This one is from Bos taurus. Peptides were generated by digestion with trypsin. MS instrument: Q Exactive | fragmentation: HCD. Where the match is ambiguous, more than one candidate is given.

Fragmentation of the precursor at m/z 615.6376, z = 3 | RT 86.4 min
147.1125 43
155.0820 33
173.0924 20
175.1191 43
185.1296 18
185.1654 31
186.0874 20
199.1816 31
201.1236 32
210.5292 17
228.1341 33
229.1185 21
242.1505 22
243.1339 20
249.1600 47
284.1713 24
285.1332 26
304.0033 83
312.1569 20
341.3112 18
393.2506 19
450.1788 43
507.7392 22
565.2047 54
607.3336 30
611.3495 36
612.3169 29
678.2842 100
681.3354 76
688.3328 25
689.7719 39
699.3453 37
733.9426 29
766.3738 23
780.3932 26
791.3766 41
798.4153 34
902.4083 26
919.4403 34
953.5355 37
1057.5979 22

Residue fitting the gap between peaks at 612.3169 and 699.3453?
The residue matching the gap of 87.0284 is serine (S), residue mass 87.0320.

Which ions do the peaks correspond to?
{"175.12": "y1", "450.18": "y3", "565.20": "y4", "678.28": "y5", "791.38": "y6", "919.44": "y7", "285.13": "b2", "612.32": "b5", "699.35": "b6", "798.42": "b7", "902.41": "y7-NH3", "681.34": "b6-H2O", "780.39": "b7-H2O", "201.12": "internal-VE-CO", "228.13": "internal-VQ", "229.12": "internal-VE", "242.15": "internal-QL"}

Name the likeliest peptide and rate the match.
  HFVEVSVQQLLDC(+57.02)DR, near certain, 99%

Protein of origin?
Cathepsin W (CTSW, F1MHV4), residues 170 to 184.

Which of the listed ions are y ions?
y1, y3, y4, y5, y6 and y7.

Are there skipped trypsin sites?
None were missed.

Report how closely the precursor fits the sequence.
Calculated m/z 615.6368 implies an error of +1.2 ppm.